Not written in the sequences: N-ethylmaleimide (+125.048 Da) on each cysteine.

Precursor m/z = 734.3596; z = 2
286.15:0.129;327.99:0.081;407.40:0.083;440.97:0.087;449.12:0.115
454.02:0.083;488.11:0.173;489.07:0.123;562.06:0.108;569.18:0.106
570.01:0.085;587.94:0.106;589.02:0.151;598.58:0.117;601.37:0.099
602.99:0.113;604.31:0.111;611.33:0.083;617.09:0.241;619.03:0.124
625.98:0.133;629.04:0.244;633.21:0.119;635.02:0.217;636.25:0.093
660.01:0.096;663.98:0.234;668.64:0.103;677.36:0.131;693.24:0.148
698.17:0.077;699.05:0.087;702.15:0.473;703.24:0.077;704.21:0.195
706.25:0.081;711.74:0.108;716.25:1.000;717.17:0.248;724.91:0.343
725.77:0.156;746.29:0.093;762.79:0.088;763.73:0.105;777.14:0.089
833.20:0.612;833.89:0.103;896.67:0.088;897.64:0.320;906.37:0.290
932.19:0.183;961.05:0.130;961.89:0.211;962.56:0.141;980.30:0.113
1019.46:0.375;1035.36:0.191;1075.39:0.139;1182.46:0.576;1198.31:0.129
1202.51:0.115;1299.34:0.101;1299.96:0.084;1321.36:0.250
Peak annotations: 488.11 y5, 589.02 y6, 704.21 y7, 833.20 y8, 932.19 y9, 1019.46 y10, 1182.46 y11, 449.12 b3, 635.02 b5, 980.30 b8, 1321.36 b12, 617.09 b5-H2O, 746.29 b6-H2O, 286.15 b2 or y6-H2O++, 724.91 parent-H2O++
Sequence: VWYSVEDTGQGVK (0.99)
Modified residues: none; Chemical formula: C66H98N16O22; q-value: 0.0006; Order taken from the database: V1-W2, G9-V12

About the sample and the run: The protein sample was treated with trypsin for digestion. Fragment spectra were generated by CID and measured on Orbitrap Fusion Lumos. Fragment m/z values are accurate only to about 0.5.